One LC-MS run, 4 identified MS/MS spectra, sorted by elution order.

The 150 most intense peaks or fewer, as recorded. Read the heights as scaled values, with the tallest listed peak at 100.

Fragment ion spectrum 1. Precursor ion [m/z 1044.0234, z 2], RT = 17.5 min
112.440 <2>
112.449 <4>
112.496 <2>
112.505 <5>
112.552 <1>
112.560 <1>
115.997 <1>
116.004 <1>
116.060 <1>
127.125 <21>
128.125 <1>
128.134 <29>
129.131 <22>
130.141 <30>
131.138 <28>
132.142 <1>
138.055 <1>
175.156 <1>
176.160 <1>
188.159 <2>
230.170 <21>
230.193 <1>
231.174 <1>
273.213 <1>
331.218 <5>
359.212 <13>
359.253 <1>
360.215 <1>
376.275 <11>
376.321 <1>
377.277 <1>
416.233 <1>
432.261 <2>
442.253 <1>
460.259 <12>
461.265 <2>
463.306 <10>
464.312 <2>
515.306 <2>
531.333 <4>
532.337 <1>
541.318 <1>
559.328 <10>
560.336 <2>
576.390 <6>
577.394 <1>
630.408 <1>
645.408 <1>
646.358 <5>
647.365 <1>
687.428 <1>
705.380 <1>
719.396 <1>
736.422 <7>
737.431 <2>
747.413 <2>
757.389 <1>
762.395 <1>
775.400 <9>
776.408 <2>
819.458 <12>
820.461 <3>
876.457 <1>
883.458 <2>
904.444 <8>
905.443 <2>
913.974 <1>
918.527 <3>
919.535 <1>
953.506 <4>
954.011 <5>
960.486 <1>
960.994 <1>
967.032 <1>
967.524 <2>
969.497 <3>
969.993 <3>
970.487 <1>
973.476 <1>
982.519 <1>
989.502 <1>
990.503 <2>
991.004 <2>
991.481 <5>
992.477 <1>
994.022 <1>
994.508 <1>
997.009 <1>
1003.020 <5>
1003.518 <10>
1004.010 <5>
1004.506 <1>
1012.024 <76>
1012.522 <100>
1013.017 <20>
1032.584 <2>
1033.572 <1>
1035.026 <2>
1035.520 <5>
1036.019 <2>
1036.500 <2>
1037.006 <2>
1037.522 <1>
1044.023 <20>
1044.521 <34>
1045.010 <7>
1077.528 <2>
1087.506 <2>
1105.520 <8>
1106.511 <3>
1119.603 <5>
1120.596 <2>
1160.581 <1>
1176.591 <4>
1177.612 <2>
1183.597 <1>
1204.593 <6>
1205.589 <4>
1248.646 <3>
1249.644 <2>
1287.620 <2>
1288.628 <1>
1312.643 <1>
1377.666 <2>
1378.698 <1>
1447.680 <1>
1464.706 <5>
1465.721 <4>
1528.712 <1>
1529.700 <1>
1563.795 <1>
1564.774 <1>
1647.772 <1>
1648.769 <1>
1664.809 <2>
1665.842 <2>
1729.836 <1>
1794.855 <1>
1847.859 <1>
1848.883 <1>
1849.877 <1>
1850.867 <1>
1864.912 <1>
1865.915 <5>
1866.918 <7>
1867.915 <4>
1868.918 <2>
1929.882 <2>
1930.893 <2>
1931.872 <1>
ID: [TMT6plex]-ETVSEESNVM[Oxidation]C[Carbamidomethyl]LSK[TMT6plex]
Probability correct: 99%
Other possibilities: none found
Error: -0.3 ppm
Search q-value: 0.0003
Observed mass: 2086.032 Da
Fragment annotation:
y1: 376.275
y2: 463.306
y3: 576.390
y4: 736.422
y5: 883.458
y6: 982.519
y8: 1183.597
y9: 1312.643
y11: 1528.712
b1: 359.212
b2: 460.259
b3: 559.328
b4: 646.358
b5: 775.400
b6: 904.444
b7: 991.481
b8: 1105.520
b9: 1204.593
y4-NH3: 719.396
y5-CH4SO: 819.458
y6-CH4SO: 918.527
y8-CH4SO: 1119.603
y9-CH4SO: 1248.646
y12-CH4SO: 1563.795
b2-H2O: 442.253
b3-H2O: 541.318
b5-H2O: 757.389
b8-H2O: 1087.506
b10-CH4SO: 1287.620
b13-CH4SO: 1647.772
a1: 331.218
a2: 432.261
a3: 531.333
a8: 1077.528
a9: 1176.591
precursor-CH4SO²⁺: 1012.024
precursor-H2O²⁺: 1035.026
precursor²⁺: 1044.023
cleaved tag: 230.170
reporter ion: 127.125
reporter ion: 128.125
reporter ion: 128.134
reporter ion: 129.131
reporter ion: 130.141
reporter ion: 131.138
reporter ion iso1: 132.142
cleaved tag iso1: 231.174
b1 iso1: 360.215
y1 iso1: 377.277
b2 iso1: 461.265
y2 iso1: 464.312
a3 iso1: 532.337
b3 iso1: 560.336
y3 iso1: 577.394
b4 iso1: 647.365
y4 iso1: 737.431
b5 iso1: 776.408
y5-CH4SO iso1: 820.461
b6 iso1: 905.443
y6-CH4SO iso1: 919.535
b7 iso1: 992.477
precursor-CH4SO²⁺ iso1: 1012.522
precursor-CH4SO²⁺ iso2: 1013.017
precursor²⁺ iso1: 1044.521
b9 iso1: 1205.589
y9-CH4SO iso1: 1249.644
b10-CH4SO iso1: 1288.628
b13-CH4SO iso1: 1648.769

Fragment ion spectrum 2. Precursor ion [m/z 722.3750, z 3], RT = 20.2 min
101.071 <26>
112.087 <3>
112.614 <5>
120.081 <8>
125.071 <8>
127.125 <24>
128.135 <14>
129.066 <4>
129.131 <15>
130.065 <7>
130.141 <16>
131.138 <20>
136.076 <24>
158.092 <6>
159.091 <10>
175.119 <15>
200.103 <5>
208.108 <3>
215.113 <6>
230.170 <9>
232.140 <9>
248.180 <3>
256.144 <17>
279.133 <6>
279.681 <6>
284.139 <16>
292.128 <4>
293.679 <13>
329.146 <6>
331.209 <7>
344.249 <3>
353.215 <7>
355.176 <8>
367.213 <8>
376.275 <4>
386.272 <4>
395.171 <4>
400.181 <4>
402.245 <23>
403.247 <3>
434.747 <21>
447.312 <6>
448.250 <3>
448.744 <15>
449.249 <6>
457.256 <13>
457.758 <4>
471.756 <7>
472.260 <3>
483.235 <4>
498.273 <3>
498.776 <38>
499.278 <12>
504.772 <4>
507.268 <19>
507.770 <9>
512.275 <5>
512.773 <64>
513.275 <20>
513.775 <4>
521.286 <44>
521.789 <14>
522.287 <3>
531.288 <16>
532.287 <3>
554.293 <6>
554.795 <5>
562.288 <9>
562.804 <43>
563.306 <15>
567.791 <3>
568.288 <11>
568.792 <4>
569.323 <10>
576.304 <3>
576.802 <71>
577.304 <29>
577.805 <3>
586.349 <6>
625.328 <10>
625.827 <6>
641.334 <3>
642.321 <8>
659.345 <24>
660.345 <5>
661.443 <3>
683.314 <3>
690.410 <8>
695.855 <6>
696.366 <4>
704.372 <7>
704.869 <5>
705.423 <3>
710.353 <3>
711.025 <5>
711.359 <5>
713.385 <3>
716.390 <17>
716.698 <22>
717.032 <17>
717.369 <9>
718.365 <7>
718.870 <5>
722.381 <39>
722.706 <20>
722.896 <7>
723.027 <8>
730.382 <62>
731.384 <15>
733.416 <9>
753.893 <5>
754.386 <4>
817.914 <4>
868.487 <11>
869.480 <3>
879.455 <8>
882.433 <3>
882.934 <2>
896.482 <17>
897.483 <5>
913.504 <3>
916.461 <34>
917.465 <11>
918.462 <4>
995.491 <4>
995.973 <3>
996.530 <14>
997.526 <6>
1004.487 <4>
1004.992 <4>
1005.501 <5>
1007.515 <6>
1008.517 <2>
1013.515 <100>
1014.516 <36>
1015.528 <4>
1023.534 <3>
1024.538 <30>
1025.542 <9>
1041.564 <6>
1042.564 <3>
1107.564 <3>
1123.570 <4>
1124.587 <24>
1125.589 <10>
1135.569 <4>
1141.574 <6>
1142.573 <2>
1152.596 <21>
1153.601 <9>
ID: [TMT6plex]-RAEFYQQPWAQEAVGR
Probability correct: 99%
Other possibilities: none found
Error: +0.7 ppm
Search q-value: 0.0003
Observed mass: 2164.103 Da
Fragment annotation:
y1: 175.119
y2: 232.140
y3: 331.209
y4: 402.245
y5: 531.288
y6: 659.345
y7: 730.382
y8: 916.461
y9: 1013.515
y10: 1141.574
b1: 386.272
b3: 586.349
b3²⁺: 293.679
b4: 733.416
b4²⁺: 367.213
b5: 896.482
b5²⁺: 448.744
b6: 1024.538
b6²⁺: 512.773
b7: 1152.596
b7²⁺: 576.802
b8²⁺: 625.328
b10²⁺: 753.893
b11²⁺: 817.914
b12²⁺: 882.433
y1-NH3: 158.092
y2-NH3: 215.113
y6-H2O: 641.334
y6-NH3: 642.321
y10-H2O: 1123.570
y10-H2O²⁺: 562.288
b3-NH3: 569.323
b4-NH3: 716.390
b5-NH3: 879.455
b6-NH3: 1007.515
b7-NH3: 1135.569
b7-H2O²⁺: 567.791
b7-NH3²⁺: 568.288
a4: 705.423
a5: 868.487
precursor-NH3³⁺: 716.698
int AQ: 200.103
int PW-CO: 256.144
int PW: 284.139
int YQ: 292.128
int AQE: 329.146
int PWA: 355.176
int AQEA: 400.181
int QPWA: 483.235
int PWAQEA: 683.314
immonium Q: 101.071
immonium R-NH3: 112.087
immonium F: 120.081
immonium Y: 136.076
immonium W: 159.091
cleaved tag: 230.170
reporter ion: 127.125
reporter ion: 128.135
reporter ion: 129.131
reporter ion: 130.141
reporter ion: 131.138
y4 iso1: 403.247
b5²⁺ iso1: 449.249
b6²⁺ iso1: 513.275
b6²⁺ iso2: 513.775
y5 iso1: 532.287
b7-NH3²⁺ iso1: 568.792
b7²⁺ iso1: 577.304
b7²⁺ iso2: 577.805
b8²⁺ iso1: 625.827
y6 iso1: 660.345
precursor-NH3³⁺ iso1: 717.032
precursor-NH3³⁺ iso2: 717.369
y7 iso1: 731.384
b12²⁺ iso1: 882.934
b5 iso1: 897.483
y8 iso1: 917.465
y8 iso2: 918.462
b6-NH3 iso1: 1008.517
y9 iso1: 1014.516
y9 iso2: 1015.528
b6 iso1: 1025.542
y10 iso1: 1142.573
b7 iso1: 1153.601

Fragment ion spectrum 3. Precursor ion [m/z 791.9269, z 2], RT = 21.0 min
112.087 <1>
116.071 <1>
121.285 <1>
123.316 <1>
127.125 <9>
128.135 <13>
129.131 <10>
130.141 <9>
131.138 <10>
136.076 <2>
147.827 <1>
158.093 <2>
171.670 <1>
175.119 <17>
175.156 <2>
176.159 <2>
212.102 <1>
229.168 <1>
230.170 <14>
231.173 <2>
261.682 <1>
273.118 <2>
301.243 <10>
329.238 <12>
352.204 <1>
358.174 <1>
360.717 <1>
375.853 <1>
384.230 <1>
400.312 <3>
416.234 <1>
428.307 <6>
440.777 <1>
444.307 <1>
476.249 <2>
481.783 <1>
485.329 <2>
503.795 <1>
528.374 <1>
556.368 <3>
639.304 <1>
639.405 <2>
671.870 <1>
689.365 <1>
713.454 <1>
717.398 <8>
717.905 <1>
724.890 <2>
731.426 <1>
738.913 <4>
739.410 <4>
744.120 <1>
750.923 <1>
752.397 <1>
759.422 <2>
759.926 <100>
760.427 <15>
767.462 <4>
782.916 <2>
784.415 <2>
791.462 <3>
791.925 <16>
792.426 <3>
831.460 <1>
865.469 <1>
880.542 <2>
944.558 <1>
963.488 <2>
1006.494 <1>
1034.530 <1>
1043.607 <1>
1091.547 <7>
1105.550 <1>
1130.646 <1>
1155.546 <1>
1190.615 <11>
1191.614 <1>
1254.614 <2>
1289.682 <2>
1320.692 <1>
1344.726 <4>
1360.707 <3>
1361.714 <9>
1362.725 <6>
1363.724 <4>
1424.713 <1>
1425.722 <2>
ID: [TMT6plex]-VVGAM[Oxidation]QLYSVDR
Probability correct: 99%
Other possibilities: none found
Error: +0.3 ppm
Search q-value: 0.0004
Observed mass: 1581.839 Da
Fragment annotation:
y1: 175.119
y4: 476.249
y5: 639.304
y6: 752.397
y10: 1155.546
y11: 1254.614
b1: 329.238
b2: 428.307
b3: 485.329
b4: 556.368
b6: 831.460
y1-NH3: 158.093
y2-NH3: 273.118
y8-CH4SO: 963.488
y9-CH4SO: 1034.530
y10-CH4SO: 1091.547
y11-CH4SO: 1190.615
b5-CH4SO: 639.405
b6-CH4SO: 767.462
b7-CH4SO: 880.542
b8-CH4SO: 1043.607
b9-CH4SO: 1130.646
a1: 301.243
a2: 400.312
a4: 528.374
precursor-CH4SO²⁺: 759.926
precursor-H2O²⁺: 782.916
precursor²⁺: 791.925
immonium R-NH3: 112.087
immonium Y: 136.076
cleaved tag: 230.170
reporter ion: 127.125
reporter ion: 128.135
reporter ion: 129.131
reporter ion: 130.141
reporter ion: 131.138
cleaved tag iso1: 231.173
precursor-CH4SO²⁺ iso1: 760.427
precursor²⁺ iso1: 792.426
y11-CH4SO iso1: 1191.614

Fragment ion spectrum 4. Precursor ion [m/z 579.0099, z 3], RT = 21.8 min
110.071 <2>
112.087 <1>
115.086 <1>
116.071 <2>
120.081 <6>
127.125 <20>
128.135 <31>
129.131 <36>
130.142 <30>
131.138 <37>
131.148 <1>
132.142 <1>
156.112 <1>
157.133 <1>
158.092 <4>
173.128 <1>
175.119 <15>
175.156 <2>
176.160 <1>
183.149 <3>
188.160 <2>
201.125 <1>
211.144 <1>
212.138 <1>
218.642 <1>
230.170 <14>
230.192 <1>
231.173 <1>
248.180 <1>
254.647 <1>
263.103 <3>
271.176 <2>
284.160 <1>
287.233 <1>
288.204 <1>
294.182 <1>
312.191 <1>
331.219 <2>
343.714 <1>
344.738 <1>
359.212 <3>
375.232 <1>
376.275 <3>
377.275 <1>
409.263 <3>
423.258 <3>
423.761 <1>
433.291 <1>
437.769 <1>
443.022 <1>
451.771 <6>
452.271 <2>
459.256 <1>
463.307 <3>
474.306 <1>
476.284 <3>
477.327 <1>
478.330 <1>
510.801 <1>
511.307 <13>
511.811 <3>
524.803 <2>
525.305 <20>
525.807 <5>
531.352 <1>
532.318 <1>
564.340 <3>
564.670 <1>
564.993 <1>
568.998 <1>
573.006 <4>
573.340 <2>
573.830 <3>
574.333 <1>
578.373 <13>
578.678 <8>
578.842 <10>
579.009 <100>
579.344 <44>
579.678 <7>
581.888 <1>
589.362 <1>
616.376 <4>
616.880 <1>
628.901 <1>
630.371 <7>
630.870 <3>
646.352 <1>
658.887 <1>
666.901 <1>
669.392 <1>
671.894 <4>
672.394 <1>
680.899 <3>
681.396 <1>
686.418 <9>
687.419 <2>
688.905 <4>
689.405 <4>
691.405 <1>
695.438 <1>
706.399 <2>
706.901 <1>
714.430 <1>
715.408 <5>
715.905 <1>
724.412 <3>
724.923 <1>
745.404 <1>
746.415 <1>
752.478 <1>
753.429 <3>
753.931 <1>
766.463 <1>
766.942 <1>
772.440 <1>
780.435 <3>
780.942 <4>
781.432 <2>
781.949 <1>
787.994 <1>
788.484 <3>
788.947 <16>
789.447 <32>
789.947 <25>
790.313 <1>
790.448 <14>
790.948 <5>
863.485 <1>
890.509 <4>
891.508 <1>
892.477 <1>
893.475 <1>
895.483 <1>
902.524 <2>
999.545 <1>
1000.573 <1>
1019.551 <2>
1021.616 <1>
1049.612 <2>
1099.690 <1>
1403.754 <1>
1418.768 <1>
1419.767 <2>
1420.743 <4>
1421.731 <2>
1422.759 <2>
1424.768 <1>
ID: [TMT6plex]-EK[TMT6plex]EGFPITSLR
Probability correct: 99%
Other possibilities: none found
Error: -0.2 ppm
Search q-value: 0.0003
Observed mass: 1734.008 Da
Fragment annotation:
y1: 175.119
y2: 288.204
y3: 375.232
y4: 476.284
y5: 589.362
y6: 686.418
y6²⁺: 343.714
y8: 890.509
y9: 1019.551
y10²⁺: 688.905
b1: 359.212
b3²⁺: 423.258
b4: 902.524
b4²⁺: 451.771
b5: 1049.612
b5²⁺: 525.305
b6²⁺: 573.830
b7²⁺: 630.371
b8²⁺: 680.899
b9²⁺: 724.412
b10²⁺: 780.942
y1-NH3: 158.092
y2-NH3: 271.176
y4-NH3: 459.256
y6-NH3: 669.392
b8-H2O²⁺: 671.894
b9-H2O²⁺: 715.408
b10-NH3²⁺: 772.440
a1: 331.219
precursor-H2O³⁺: 573.006
precursor³⁺: 579.009
int SL-CO: 173.128
int PI-CO: 183.149
int SL: 201.125
int PI: 211.144
int PIT-H2O: 294.182
int PIT: 312.191
immonium R-NH3: 112.087
immonium F: 120.081
cleaved tag: 230.170
reporter ion: 127.125
reporter ion: 128.135
reporter ion: 129.131
reporter ion: 130.142
reporter ion: 131.138
reporter ion: 131.148
reporter ion iso1: 132.142
cleaved tag iso1: 231.173
b3²⁺ iso1: 423.761
b4²⁺ iso1: 452.271
b5²⁺ iso1: 525.807
precursor-H2O³⁺ iso1: 573.340
b6²⁺ iso1: 574.333
precursor³⁺ iso1: 579.344
precursor³⁺ iso2: 579.678
b7²⁺ iso1: 630.870
b8-H2O²⁺ iso1: 672.394
b8²⁺ iso1: 681.396
y6 iso1: 687.419
y10²⁺ iso1: 689.405
b9-H2O²⁺ iso1: 715.905
y8 iso1: 891.508

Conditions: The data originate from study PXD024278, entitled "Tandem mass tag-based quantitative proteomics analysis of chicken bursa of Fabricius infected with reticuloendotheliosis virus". The sample analysed here came from Gallus gallus. Sample details: strain: specific-pathogen-free chicken; material: bursa of Fabricius; fraction: 5. The enzyme used for digestion was trypsin. The peptide ions were fragmented by HCD; the mass spectrometer was Q Exactive Plus.